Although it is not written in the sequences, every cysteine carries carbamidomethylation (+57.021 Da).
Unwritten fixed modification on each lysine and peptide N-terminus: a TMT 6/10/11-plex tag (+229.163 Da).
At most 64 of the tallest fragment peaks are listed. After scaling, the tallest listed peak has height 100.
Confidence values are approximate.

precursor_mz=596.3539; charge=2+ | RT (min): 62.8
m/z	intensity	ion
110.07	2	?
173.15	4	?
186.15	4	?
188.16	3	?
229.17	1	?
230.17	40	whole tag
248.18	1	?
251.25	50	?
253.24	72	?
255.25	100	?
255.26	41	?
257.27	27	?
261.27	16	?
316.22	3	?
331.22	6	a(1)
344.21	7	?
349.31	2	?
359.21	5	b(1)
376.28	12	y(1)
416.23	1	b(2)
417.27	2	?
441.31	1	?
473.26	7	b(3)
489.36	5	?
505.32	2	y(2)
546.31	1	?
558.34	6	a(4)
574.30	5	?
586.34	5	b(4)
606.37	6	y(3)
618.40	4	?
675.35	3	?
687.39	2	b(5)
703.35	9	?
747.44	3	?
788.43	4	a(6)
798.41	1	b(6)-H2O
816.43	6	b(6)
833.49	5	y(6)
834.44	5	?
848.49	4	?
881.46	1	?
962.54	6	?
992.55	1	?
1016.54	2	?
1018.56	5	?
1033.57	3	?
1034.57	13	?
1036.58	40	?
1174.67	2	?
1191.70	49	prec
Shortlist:
1. EGGITEK (highly likely)
PTMs: only the fixed ones
Chemical formula: C46[13C]8H92N10[15N]2O17
Monoisotopic mass: 1190.6912 Da
Precursor mass error: +1.7 ppm
Cleavages seen: 6 of 6
Protein match: Triosephosphate isomerase (A0A3Q2DJX4)
Protein positions: 134-140
Neutral mass: 1190.693 Da

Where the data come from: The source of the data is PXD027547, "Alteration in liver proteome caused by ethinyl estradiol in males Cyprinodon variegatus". The sample was taken from Cyprinodon variegatus. Sample conditions: run type: fraction series; material: liver; sex: male; TMT mix: 5 ethinyl estradiol 100 ng/L pools and 5 solvent control (DMSO) pools; time: 7 days exposure. Protein cleavage by trypsin. Measured on LTQ Orbitrap Elite.